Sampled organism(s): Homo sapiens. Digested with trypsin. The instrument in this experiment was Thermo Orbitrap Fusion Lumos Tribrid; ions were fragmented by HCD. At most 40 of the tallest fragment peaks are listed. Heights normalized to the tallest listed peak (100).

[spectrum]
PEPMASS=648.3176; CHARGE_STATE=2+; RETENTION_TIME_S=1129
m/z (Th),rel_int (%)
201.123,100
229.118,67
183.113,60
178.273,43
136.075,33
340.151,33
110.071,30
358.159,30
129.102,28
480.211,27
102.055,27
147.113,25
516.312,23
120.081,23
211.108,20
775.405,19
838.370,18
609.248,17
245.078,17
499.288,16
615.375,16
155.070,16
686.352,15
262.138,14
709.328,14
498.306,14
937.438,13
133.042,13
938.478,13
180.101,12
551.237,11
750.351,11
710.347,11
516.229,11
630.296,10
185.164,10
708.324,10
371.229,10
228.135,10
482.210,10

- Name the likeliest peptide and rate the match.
  1) IDEYC[Carbamidomethyl]VQQLK (99%)

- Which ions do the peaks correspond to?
  imm. E 102.055, y1-H2O 129.102, imm. C(cam) 133.042, imm. Y 136.075, y1 147.113, a2 201.123, b2-H2O 211.108, internal-VQ 228.135, b2 229.118, internal-DE 245.078, b3-H2O 340.151, b3 358.159, y3-NH3 371.229, y4-NH3 499.288, y4 516.312, y5 615.375, y6 775.405, y7 938.478

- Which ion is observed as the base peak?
  The ion a2 accounts for m/z 201.123: the first 2 residues (ID), charge 1+, minus CO.

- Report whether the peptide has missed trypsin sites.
  Missed cleavages: none.

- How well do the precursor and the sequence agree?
  The theoretical value, m/z 648.3186, yields a relative error of -1.6 ppm.

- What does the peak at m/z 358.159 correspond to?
  The ion b3 gives the peak at m/z 358.159; it corresponds to the first 3 residues (IDE), charge 1+.